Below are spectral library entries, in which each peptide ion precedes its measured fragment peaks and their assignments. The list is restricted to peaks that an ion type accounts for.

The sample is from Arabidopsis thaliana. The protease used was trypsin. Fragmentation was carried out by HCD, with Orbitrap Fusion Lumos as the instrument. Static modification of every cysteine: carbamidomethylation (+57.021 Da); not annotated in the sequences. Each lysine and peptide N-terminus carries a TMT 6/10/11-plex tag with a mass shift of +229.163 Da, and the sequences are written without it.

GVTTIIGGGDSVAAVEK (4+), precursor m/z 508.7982
230.170 41 intact tag
287.099 12 int GGGD
302.697 5 y3++
376.276 96 y1
386.260 7 b2
469.298 4 b3-H2O
487.308 20 b3
505.319 100 y2
560.362 9 a4
570.346 35 b4-H2O
588.356 87 b4
604.388 44 y3
657.414 5 y4-H2O
673.446 14 a5
675.425 44 y4
683.429 11 b5-H2O
701.441 79 b5
746.462 41 y5
814.525 19 b6
845.531 6 y6
1169.637 8 b11-H2O
Confidence in the match: confident, 99%

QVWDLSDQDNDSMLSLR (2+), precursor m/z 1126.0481
158.092 4 y1-NH3
159.092 24 immonium W
173.128 3 int LS-CO
175.119 22 y1
201.124 4 int LS
216.098 5 int DQ-CO
230.170 65 intact tag
244.093 8 int DQ
271.176 6 y2-NH3
330.234 36 a1
357.226 6 y3-H2O
358.210 4 y3-NH3
358.229 100 b1
375.236 7 y3
429.303 25 a2
457.298 53 b2
615.386 7 a3
619.360 7 y5
643.378 16 b3
706.393 71 y6
758.404 75 b4
821.416 5 y7
871.490 21 b5
918.436 7 y8-NH3
935.462 57 y8
958.517 10 b6
1050.491 9 y9
1055.539 4 b7-H2O
1073.546 31 b7
1117.041 11 parent-H2O++
1160.540 8 y10-H2O
1161.524 14 y10-NH3
1178.547 42 y10
1276.548 4 y11-NH3
1293.578 8 y11
1316.630 13 b9
1380.606 20 y12
1493.692 29 y13
1545.699 7 b11
1608.714 19 y14
1614.715 4 b12-H2O
1794.794 14 y15
1893.868 9 y16
Confidence in the match: confident, 99%

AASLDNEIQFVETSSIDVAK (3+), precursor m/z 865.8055
120.080 13 immonium F
219.149 8 int FV-CO
229.118 6 int LD
230.170 19 intact tag
242.150 8 int IQ
244.093 8 int NE
247.144 7 int FV
276.119 4 int TSS
276.134 8 int QF
316.149 3 int SLD
372.244 5 b2
375.202 6 int QFV
376.185 4 int FVE
376.276 49 y1
430.286 26 y2-NH3
447.313 61 y2
459.277 7 b3
544.367 7 a4
546.381 39 y3
572.362 12 b4
661.409 75 y4
687.388 30 b5
774.494 23 y5
801.431 22 b6
843.522 3 y6-H2O
861.526 26 y6
902.477 12 a7
930.474 100 b7
948.558 21 y7
1015.568 4 a8
1043.559 51 b8
1049.606 20 y8
1143.621 4 a9
1144.623 4 a9 isotope
1160.633 5 y9-H2O
1161.638 6 y9-H2O isotope
1171.617 49 b9
1178.648 19 y9
1277.716 8 y10
1318.685 16 b10
1417.755 10 b11
1424.789 4 y11
1546.793 3 b12
Confidence in the match: confident, 99%